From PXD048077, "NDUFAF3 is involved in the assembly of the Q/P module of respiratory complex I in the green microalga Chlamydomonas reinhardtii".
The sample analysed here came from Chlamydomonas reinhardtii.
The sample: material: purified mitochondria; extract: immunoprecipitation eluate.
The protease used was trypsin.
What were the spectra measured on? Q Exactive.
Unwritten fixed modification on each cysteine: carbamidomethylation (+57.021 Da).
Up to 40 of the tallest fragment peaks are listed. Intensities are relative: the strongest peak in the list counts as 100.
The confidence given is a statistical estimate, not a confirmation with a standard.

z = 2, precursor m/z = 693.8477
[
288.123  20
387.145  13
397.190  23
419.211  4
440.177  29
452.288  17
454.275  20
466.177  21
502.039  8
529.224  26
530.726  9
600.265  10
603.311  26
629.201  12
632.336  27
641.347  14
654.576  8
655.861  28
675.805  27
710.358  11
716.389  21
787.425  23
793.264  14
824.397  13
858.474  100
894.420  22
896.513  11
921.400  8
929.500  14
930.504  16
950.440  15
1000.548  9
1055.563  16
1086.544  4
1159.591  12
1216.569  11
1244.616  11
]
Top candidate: AADEAAAALGEELR, confident
Chemical formula: C57H95N17O23 | Calculated mass: 1385.6787 Da | Precursor mass error: +1.6 ppm | Backbone bonds with an ion: 7 of 13 | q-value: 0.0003 | Organism: Chlamydomonas reinhardtii | Neutral mass: 1385.681 Da
Interpreted peaks:
[
288.123  20 unknown
387.145  13 b4
397.190  23 unknown
419.211  4 unknown
440.177  29 b5-H2O
452.288  17 unknown
454.275  20 unknown
466.177  21 unknown
502.039  8 unknown
529.224  26 b6
530.726  9 unknown
600.265  10 b7
603.311  26 y5
629.201  12 unknown
632.336  27 unknown
641.347  14 unknown
654.576  8 unknown
655.861  28 unknown
675.805  27 unknown
710.358  11 unknown
716.389  21 y6
787.425  23 y7
793.264  14 unknown
824.397  13 unknown
858.474  100 y8
894.420  22 unknown
896.513  11 unknown
921.400  8 unknown
929.500  14 y9
930.504  16 y9+i
950.440  15 unknown
1000.548  9 y10
1055.563  16 unknown
1086.544  4 unknown
1159.591  12 unknown
1216.569  11 unknown
1244.616  11 y12
]